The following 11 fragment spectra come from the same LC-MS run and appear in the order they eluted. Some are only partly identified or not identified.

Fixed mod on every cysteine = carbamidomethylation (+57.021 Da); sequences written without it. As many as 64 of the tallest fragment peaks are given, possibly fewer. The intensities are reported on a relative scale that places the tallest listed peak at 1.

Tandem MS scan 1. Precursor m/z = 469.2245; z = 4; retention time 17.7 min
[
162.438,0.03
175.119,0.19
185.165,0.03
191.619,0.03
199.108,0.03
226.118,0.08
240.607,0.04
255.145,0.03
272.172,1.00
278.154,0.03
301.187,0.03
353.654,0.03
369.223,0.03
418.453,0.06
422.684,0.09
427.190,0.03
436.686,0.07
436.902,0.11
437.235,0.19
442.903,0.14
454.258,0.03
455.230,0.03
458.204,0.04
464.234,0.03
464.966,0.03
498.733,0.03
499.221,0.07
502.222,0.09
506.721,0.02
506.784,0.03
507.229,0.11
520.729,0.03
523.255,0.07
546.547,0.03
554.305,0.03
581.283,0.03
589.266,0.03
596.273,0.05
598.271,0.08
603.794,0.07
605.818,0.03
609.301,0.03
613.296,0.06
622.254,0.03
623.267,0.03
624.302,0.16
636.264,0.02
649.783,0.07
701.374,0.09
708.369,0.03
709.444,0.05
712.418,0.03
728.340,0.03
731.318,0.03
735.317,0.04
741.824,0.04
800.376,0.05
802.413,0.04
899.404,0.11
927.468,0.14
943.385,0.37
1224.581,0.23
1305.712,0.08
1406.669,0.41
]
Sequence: LKDHDVKDGDTFDDPR with an M+1 precursor (confidence 80%)
Interpreted peaks: 175.119 is y1, 255.145 is y2-NH3, 272.172 is y2, 502.222 is y4, 603.794 is b11-H2O++, 609.301 is b5, 708.369 is b6, 1224.581 is b11

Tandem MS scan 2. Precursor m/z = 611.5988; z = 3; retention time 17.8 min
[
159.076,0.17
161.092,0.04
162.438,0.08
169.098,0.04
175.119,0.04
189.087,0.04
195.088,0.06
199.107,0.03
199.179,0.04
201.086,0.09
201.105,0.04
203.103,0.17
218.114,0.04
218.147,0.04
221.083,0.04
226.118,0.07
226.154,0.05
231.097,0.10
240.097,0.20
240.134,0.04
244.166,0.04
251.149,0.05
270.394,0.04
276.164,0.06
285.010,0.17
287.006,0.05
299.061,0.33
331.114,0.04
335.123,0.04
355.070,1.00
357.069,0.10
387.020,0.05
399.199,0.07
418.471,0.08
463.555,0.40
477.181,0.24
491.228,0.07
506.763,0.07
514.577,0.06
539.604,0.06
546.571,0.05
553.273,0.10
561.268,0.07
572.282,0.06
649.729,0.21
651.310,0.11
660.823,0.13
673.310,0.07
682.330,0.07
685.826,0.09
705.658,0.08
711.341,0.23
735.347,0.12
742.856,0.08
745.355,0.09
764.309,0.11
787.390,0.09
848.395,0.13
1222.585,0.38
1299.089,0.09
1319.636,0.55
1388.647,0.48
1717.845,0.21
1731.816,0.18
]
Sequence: SASTS(+79.97)PTSSVHGTPTHQA (confidence 65%) or SAST(+79.97)SPTSSVHGTPTHQA (confidence 10%) or SASTSPT(+79.97)SSVHGTPTHQA (confidence 5%)
Interpreted peaks under the best match: 159.076 is b2, 201.086 is y2-NH3, 218.114 is y2, 553.273 is y5, 561.268 is y11++, 651.310 is y13-H2O++, 711.341 is y7, 745.355 is y15-H3PO4++, 848.395 is y8, 1222.585 is y12, 1319.636 is y13, 1388.647 is y14-H3PO4

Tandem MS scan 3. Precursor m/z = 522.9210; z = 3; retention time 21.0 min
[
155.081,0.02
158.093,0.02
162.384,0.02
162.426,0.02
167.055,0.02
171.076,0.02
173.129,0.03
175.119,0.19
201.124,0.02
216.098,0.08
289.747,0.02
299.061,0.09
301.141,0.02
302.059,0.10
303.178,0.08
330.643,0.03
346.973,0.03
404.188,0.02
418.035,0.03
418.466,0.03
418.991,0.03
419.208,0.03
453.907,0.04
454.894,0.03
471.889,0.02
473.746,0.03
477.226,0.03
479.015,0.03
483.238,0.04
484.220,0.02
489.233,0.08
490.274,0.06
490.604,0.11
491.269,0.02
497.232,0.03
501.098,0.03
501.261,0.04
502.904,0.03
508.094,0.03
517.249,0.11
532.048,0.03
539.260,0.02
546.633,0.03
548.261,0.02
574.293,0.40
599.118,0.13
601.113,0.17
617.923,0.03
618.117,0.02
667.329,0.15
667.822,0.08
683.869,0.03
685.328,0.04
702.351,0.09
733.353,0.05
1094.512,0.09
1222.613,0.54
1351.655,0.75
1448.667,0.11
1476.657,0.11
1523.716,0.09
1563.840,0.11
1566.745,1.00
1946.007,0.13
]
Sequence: no confident match

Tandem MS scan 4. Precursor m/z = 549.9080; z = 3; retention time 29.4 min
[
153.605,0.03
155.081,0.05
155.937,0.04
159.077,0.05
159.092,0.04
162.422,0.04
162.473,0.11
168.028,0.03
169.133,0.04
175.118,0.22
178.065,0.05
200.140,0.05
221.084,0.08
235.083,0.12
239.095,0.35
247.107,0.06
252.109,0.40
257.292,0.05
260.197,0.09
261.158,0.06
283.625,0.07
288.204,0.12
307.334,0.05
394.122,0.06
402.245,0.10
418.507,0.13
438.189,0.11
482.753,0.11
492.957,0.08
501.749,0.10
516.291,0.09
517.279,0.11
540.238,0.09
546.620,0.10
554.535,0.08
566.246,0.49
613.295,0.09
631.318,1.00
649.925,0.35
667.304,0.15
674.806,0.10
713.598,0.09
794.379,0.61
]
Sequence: NHWQCQYN(+0.98)NNIR (confidence 60%) or NHWQCQYNN(+0.98)NIR (confidence 30%) or NHWQCQYNNN(+0.98)IR (confidence 5%)
Source protein: E1 ubiquitin-activating enzyme (LOC113094692, A0A6P6P543)
Interpreted peaks under the best match: 159.092 is W immonium, 175.118 is y1, 235.083 is b2-NH3, 252.109 is b2, 283.625 is b4++, 288.204 is y2, 402.245 is y3, 438.189 is b3, 516.291 is y4, 566.246 is b4, 631.318 is y5, 794.379 is y6

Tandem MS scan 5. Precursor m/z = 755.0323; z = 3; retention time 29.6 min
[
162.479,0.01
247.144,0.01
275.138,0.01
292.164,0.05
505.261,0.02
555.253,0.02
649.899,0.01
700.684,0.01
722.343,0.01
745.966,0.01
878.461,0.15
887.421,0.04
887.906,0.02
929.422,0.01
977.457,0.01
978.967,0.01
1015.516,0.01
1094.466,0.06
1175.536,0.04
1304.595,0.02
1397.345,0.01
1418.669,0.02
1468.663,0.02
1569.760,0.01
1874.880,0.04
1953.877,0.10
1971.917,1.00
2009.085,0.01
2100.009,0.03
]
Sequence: YKPTNNQIECHPYLTQEK (confidence 75%)
Interpreted peaks: 275.138 is b2-NH3, 292.164 is b2, 505.261 is y4, 555.253 is internal PTNNQ, 878.461 is y7, 887.421 is y14++, 929.422 is y15-NH3++, 977.457 is y16-H2O++, 1015.516 is y8, 1175.536 is y9, 1304.595 is y10, 1874.880 is y15, 1971.917 is y16, 2100.009 is y17

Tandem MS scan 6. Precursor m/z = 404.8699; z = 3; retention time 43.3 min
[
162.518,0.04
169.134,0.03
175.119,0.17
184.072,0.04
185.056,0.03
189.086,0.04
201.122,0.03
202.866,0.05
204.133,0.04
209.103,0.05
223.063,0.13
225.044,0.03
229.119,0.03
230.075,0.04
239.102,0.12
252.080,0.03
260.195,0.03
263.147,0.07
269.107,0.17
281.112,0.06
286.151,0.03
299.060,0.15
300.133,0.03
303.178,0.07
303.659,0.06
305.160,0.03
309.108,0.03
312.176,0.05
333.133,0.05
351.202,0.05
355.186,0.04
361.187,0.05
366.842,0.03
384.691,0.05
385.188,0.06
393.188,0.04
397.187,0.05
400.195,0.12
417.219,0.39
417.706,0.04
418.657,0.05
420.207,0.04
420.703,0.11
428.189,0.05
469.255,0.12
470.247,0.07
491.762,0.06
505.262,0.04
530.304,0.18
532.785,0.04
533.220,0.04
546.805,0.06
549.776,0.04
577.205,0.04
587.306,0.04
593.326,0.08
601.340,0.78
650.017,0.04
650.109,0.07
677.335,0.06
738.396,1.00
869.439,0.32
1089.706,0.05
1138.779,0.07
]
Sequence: NDLMHALNQR with an M+1 precursor (confidence 99%)
Source protein: F-actin-capping protein subunit beta (LOC113039355, A0A6P6IZ38)
Interpreted peaks: 175.119 is y1, 201.122 is internal DL-CO, 209.103 is internal HA, 229.119 is internal DL, 230.075 is b2, 269.107 is internal MH, 286.151 is y2-NH3, 303.178 is y2, 333.133 is b6-NH3++, 361.187 is y6-NH3++, 400.195 is y3-NH3, 417.219 is y3, 491.762 is y8++, 530.304 is y4, 601.340 is y5, 738.396 is y6, 869.439 is y7

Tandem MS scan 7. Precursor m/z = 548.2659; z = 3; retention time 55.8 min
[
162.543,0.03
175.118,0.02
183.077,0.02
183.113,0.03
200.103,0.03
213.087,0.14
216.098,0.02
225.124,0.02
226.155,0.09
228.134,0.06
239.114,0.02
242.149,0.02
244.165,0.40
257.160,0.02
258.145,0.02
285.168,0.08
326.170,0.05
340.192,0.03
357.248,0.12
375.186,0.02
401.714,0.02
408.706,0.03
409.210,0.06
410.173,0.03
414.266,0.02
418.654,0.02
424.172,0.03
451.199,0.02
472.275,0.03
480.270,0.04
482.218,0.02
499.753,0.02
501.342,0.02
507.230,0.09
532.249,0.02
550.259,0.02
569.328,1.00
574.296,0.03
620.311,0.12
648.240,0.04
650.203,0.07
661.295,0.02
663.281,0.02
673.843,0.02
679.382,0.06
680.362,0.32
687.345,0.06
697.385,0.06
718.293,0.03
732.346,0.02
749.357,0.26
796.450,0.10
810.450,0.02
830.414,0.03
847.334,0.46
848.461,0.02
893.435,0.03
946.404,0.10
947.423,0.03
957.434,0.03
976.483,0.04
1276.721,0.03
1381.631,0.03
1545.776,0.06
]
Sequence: AQTHS(+79.97)LEVQPDLPK (confidence 65%) or AQT(+79.97)HSLEVQPDLPK (confidence 30%)
Source protein: Microtubule-associated protein (LOC113108378, A0A6P6Q501)
Interpreted peaks under the best match: 183.077 is b2-NH3, 200.103 is b2, 213.087 is internal PD, 226.155 is y2-H2O, 228.134 is internal VQ, 239.114 is internal TH, 244.165 is y2, 285.168 is y5++, 326.170 is internal PDL, 340.192 is y6-H2O++, 357.248 is y3, 375.186 is b7-H3PO4++, 424.172 is b7++, 472.275 is y4, 507.230 is b5-H3PO4, 569.328 is y5, 620.311 is b6-H3PO4, 679.382 is y6-H2O, 680.362 is y6-NH3, 697.385 is y6, 718.293 is b6, 749.357 is b7-H3PO4, 796.450 is y7, 847.334 is b7, 946.404 is b8, 976.483 is b9-H3PO4, 1381.631 is b12-H2O

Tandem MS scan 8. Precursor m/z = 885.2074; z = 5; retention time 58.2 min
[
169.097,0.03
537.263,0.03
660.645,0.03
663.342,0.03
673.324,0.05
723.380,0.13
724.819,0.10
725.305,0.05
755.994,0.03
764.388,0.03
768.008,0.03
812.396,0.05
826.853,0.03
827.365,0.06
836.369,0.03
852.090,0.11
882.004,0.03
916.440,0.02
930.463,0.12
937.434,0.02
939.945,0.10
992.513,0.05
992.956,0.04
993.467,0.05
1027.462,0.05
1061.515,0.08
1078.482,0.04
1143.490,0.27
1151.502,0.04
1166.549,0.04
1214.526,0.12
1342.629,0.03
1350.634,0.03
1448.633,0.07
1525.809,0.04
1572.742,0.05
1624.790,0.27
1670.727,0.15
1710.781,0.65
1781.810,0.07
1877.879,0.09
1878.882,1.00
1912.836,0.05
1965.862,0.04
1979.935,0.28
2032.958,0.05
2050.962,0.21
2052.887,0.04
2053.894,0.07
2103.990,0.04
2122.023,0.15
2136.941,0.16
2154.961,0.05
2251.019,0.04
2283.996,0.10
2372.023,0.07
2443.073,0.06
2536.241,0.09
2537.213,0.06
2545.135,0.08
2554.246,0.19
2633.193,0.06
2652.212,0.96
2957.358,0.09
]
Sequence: unidentified

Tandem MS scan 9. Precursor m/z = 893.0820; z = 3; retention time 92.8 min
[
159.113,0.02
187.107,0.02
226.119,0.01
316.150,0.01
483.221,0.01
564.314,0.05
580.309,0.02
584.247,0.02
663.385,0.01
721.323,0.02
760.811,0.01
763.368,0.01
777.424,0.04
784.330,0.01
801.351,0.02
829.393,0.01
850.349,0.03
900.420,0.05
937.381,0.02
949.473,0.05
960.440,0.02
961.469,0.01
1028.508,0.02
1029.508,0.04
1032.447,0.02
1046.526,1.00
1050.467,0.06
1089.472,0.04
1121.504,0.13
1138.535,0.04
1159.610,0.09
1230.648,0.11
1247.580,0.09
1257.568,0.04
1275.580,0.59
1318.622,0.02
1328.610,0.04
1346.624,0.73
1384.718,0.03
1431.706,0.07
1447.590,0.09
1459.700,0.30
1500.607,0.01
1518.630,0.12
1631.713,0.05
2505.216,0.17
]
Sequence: QWLQHT(+79.97)EVAVDMLPVSASDDSLR (confidence 60%)
Interpreted peaks: 580.309 is y11++, 763.368 is y7, 949.473 is y9, 1028.508 is y10-H2O, 1046.526 is y10, 1159.610 is y11

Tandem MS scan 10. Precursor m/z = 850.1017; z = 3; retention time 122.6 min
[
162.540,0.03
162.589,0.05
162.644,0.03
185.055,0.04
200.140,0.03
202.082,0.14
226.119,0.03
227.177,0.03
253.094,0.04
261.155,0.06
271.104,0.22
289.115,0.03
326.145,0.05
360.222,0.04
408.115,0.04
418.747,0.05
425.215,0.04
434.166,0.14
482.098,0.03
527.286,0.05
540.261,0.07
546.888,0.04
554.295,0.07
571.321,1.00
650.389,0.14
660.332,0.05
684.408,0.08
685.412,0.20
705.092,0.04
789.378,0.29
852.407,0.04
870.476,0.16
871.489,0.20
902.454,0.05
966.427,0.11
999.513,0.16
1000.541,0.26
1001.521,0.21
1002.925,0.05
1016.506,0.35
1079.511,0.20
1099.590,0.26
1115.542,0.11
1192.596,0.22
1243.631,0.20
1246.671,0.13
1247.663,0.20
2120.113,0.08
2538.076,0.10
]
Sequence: GHLDNISNN(+0.98)LLIGAVNIENDAVNK (confidence 30%) or GHLDN(+0.98)ISNNLLIGAVNIENDAVNK (confidence 30%) or GHLDNISN(+0.98)NLLIGAVNIENDAVNK (confidence 30%)
Source protein: Aconitate hydratase, mitochondrial (LOC113056047, A0A6P6L179)
Interpreted peaks under the best match: 261.155 is y2, 360.222 is y3, 540.261 is b10++, 660.332 is y6, 789.378 is y7, 902.454 is y8, 966.427 is b9, 1016.506 is y9, 1079.511 is b10, 1192.596 is b11, 1243.631 is y12

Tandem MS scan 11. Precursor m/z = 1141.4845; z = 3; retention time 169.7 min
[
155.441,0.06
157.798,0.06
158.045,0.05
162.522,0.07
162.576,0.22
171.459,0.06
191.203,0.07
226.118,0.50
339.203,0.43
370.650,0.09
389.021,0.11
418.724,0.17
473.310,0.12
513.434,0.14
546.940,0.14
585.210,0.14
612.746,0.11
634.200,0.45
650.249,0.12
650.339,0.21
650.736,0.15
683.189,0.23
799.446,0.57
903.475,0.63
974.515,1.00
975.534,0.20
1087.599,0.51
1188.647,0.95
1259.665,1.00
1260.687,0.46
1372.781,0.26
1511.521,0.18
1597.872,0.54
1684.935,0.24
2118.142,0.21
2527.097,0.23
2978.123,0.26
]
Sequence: HSHMS(+79.97)S(+79.97)SGS(+79.97)INMLESPQLATLADDVTAALAK (confidence 10%) or HSHMS(+79.97)SS(+79.97)GS(+79.97)INMLESPQLATLADDVTAALAK (confidence 10%) or HS(+79.97)HMS(+79.97)SSGS(+79.97)INMLESPQLATLADDVTAALAK (confidence 10%) or HS(+79.97)HMSS(+79.97)SGS(+79.97)INMLESPQLATLADDVTAALAK (confidence 10%)
Interpreted peaks under the best match: 226.118 is internal PQ, 339.203 is internal PQL, 473.310 is y5, 634.200 is b11-H3PO4++, 683.189 is b11++, 799.446 is y16++, 903.475 is y9, 974.515 is y10, 1087.599 is y11, 1188.647 is y12, 1259.665 is y13, 1372.781 is y14, 1511.521 is b13-H3PO4, 1597.872 is y16, 1684.935 is y17

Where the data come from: The sample originates from Carassius carassius. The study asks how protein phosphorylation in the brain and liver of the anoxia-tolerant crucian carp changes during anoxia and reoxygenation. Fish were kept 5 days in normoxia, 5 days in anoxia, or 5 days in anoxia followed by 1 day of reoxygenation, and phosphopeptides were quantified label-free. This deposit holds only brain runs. The sample: material: brain; extract: phosphopeptides (TiO2 enrichment). Peptides were produced with trypsin as the protease. Spectra were acquired on Q Exactive.